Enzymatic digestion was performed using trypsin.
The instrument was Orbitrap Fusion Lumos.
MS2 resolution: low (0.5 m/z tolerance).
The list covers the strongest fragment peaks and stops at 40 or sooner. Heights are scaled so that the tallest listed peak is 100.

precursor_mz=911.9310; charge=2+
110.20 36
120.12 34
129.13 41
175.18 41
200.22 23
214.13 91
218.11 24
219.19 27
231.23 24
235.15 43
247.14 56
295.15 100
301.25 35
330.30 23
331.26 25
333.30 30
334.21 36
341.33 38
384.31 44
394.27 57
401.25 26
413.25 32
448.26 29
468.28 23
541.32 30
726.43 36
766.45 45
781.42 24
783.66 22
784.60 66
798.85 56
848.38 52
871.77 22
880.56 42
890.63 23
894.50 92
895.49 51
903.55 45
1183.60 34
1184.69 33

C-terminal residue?
Lysine (K).

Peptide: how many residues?
Residue count: 16.

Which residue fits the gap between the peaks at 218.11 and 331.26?
The match is leucine or isoleucine (L/I): gap 113.15, residue mass 113.08.

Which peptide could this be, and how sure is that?
FM[Oxidation]VM[Oxidation]VSSNNGQQHIAK
Reliability: 99%
Runners-up: none in contention

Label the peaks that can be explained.
218.11 (y2), 331.26 (y3), 468.28 (y4), 781.42 (y7), 895.49 (y8), 448.26 (y8++), 1183.60 (y11), 295.15 (b2), 394.27 (b3), 541.32 (b4), 129.13 (y1-H2O), 200.22 (y2-H2O), 110.20 (imm(H))